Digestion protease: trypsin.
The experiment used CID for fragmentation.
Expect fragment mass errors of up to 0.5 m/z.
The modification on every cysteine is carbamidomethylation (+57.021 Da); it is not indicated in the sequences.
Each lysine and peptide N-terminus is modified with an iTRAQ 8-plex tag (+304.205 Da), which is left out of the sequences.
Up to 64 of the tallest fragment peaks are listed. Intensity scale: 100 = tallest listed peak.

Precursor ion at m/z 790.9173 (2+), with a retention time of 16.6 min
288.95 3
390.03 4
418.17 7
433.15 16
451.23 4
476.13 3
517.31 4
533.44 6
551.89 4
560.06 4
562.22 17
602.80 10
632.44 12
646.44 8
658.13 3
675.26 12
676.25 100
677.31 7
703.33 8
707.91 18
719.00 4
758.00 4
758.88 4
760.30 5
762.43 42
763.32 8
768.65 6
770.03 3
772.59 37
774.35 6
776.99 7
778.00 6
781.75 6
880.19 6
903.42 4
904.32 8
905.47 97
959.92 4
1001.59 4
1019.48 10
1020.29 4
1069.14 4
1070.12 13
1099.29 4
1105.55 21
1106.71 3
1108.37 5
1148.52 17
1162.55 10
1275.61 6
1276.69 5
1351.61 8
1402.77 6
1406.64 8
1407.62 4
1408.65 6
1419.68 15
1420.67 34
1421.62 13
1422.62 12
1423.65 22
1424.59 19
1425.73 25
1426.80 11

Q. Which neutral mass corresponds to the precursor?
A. 1579.820 Da, which is the difference m/z − 1.00728 multiplied by 2.

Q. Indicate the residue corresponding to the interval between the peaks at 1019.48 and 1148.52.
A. The residue mass of glutamate (E) is 129.04, which matches the gap of 129.04.

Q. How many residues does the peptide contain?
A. Residues: 11.

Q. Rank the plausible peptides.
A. QEIDDTVGIMR [99%]

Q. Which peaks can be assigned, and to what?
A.
476.13 → y4
676.25 → y6
1019.48 → y9
1148.52 → y10
433.15 → b1
562.22 → b2
675.26 → b3
905.47 → b5
1105.55 → b7
1162.55 → b8
1275.61 → b9
1406.64 → b10
774.35 → y7-NH3
1001.59 → y9-H2O
772.59 → b4-H2O
762.43 → a4
677.31 → y6 13C
1020.29 → y9 13C
1106.71 → b7 13C
1276.69 → b9 13C
1407.62 → b10 13C

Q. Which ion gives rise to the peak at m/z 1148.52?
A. m/z 1148.52 is identified as y10, representing the last 10 residues (EIDDTVGIMR), charge 1+.

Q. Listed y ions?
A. y4, y6, y9 and y10.